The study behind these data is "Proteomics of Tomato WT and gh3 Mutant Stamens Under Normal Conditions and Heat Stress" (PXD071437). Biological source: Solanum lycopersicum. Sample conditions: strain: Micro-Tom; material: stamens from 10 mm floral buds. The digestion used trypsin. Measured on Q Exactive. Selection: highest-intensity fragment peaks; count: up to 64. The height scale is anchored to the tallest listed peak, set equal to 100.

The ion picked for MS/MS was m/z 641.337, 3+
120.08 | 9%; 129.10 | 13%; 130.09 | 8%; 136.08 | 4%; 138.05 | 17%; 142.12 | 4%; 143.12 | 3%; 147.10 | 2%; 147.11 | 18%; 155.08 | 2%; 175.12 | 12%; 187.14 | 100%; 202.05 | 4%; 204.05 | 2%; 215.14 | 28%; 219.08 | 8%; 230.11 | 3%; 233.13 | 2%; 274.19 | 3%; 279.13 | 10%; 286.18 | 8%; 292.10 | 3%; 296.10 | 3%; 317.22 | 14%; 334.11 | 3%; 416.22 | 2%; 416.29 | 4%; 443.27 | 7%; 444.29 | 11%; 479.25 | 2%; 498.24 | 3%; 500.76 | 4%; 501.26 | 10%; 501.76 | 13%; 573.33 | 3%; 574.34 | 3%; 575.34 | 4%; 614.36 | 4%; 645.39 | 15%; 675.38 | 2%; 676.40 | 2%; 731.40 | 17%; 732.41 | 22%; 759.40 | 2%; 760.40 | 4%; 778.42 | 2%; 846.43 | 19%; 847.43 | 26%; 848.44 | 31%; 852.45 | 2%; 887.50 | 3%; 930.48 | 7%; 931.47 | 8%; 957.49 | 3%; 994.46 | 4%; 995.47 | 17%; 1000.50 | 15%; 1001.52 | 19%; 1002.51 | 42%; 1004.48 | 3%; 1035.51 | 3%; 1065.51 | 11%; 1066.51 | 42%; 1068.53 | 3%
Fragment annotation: 120.08 [imm. F], 129.10 [y1-H2O], 130.09 [y1-NH3], 147.11 [y1], 317.22 [y3], 416.22 [b8-H2O++], 416.29 [y4], 443.27 [b4], 501.76 [y9++], 645.39 [y6], 760.40 [b7-H2O], 778.42 [b7], 887.50 [y8], 1002.51 [y9], 1035.51 [b10]
First choice: KSQVFSTAADNQTQVGIK (0.90)
Modified residues: none
Molecular formula: C82H136N24O29
Calculated monoisotopic mass: 1920.9905 Da
Matched intensity: 23%
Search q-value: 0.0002
Residues the ladder does not order: K1-V4, F5-T7, N11-Q12, T13-Q14, G16-I17